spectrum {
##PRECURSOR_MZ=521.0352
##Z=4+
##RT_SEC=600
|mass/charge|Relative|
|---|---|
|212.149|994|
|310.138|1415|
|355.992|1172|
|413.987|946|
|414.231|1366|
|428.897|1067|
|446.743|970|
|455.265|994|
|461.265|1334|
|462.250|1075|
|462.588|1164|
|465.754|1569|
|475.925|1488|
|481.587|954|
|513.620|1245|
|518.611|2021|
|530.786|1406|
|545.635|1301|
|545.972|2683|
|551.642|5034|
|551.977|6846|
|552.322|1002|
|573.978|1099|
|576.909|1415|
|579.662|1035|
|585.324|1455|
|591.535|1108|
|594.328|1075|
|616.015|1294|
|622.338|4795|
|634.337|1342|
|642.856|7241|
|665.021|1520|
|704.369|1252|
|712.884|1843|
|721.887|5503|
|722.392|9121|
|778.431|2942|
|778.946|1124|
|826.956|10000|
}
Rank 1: AQQTPLGTPKENRTSTPVR (prob. 90%)
Modified residues: none | Calculated monoisotopic mass: 2080.1025 Da | Precursor mass error: +4.4 ppm | Backbone bonds with an ion: 8 of 18 | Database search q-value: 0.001 | Source protein: Paralemmin-1 (Palm, Q9Z0P4) | Organism: Mus musculus | Order not fixed by the main ion series: A1-Q3, K10-E11, N12-R19
Fragment ions: y8^2+ 465.754; y10^2+ +KE 594.328; y11^2+ +P 642.856; y12^3+ +T 462.588; y13^2+ +G 721.887; y14^2+ +L 778.431; y15^2+ +P 826.956; y15^3+ 551.642; y16^3+ +T 585.324; y4-NH3 455.265; y11-NH3^2+ 634.337; y13-H2O^2+ 712.884; y15^3+ 13C 551.977; y13^2+ 13C 722.392

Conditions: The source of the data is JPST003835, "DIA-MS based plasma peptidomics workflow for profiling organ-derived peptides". Organism(s): Mus musculus. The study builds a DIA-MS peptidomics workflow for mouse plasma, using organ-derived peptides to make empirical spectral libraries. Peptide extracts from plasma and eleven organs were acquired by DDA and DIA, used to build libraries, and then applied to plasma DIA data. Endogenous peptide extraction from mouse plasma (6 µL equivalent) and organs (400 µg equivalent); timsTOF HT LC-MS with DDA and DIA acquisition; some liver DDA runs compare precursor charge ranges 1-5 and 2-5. Sample details: material: kidney; extract: endogenous peptide extract. The peptides were measured without protease digestion. Recorded on timsTOF HT.